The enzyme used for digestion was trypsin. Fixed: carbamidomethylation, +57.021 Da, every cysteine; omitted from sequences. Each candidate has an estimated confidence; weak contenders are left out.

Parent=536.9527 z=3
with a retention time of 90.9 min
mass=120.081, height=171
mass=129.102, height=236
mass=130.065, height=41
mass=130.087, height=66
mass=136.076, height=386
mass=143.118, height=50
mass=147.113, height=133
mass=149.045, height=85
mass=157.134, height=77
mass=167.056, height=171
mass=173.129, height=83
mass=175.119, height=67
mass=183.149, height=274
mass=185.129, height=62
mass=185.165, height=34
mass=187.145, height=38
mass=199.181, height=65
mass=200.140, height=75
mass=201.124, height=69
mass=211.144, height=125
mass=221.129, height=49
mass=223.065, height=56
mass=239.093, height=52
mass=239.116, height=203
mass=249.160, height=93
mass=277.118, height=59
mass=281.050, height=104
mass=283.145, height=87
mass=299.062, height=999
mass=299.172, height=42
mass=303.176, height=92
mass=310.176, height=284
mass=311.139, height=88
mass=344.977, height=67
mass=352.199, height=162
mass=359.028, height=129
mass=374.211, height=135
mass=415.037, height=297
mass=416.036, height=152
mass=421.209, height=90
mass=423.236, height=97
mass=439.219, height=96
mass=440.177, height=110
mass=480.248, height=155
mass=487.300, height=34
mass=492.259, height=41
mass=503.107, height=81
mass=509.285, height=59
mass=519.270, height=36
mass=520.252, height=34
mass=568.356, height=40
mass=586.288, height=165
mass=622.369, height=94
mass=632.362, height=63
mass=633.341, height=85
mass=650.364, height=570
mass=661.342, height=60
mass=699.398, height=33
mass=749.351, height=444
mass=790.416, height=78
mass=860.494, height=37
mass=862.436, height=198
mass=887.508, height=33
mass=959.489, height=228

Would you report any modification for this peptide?
No, none.

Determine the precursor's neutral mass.
1607.836 Da, obtained as 3 × (m/z − 1.00728).

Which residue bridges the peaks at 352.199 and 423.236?
The distance between the peaks is 71.037, which fits the residue mass of alanine (A), 71.037.

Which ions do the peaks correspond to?
147.113 y1 +K
586.288 y4 +YEF
749.351 y5 +Y
862.436 y6 +L
959.489 y7 +P
480.248 y7 2+
239.116 b2 +TH
352.199 b3 +L
423.236 b4 +A
650.364 b6 +NL
374.211 b7 2+ +P
860.494 b8 +L
129.102 y1-H2O
130.087 y1-NH3
519.270 b5-H2O
520.252 b5-NH3
633.341 b6-NH3
622.369 a6
157.134 internal LA-CO
183.149 internal LP-CO
185.129 internal LA
211.144 internal LP
277.118 internal EF
299.172 internal LAN
120.081 imm F
136.076 imm Y

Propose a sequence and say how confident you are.
- THLANLPLYYEFK 99%

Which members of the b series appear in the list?
b2, b3, b4, b6, b7 and b8.

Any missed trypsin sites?
Count: 0.

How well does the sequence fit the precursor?
Calculated m/z: 536.9522; error: +0.9 ppm.

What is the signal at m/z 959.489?
Identity of m/z 959.489: y7 - the last 7 residues (PLYYEFK), charge 1+.